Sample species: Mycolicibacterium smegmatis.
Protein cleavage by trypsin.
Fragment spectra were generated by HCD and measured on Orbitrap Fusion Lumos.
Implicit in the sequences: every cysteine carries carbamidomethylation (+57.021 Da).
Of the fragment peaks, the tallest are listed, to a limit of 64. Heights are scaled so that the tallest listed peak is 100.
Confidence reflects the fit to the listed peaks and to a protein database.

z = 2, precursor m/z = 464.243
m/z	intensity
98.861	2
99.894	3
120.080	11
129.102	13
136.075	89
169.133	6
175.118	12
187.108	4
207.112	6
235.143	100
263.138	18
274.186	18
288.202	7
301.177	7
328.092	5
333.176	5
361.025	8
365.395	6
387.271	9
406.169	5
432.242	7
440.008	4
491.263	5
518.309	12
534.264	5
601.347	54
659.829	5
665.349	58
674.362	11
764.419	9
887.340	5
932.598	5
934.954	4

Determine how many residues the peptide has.
7 amino acid residues.

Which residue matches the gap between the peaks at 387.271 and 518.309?
Subtraction gives 131.038, which matches the residue mass of methionine (M) (131.040).

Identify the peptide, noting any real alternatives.
YVM[Oxidation]MVLR (95%); YVMM[Oxidation]VLR (5%)
Localization is not certain.

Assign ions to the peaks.
immonium Y at 136.075; y1 at 175.118; a2 at 235.143; b2 at 263.138; y2 at 288.202; y5-CH4SO^2 at 301.177; y5^2 at 333.176; y3 at 387.271; p-CH4SO^2 at 432.242; y4 at 518.309; y5-CH4SO at 601.347; y5 at 665.349; y6 at 764.419

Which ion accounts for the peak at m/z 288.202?
What appears at m/z 288.202 is y2, namely the last 2 residues (LR), charge 1+.

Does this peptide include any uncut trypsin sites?
None were missed.

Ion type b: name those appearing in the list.
b2.

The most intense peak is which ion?
The signal at m/z 235.143 corresponds to a2, namely the first 2 residues (YV), charge 1+, minus CO.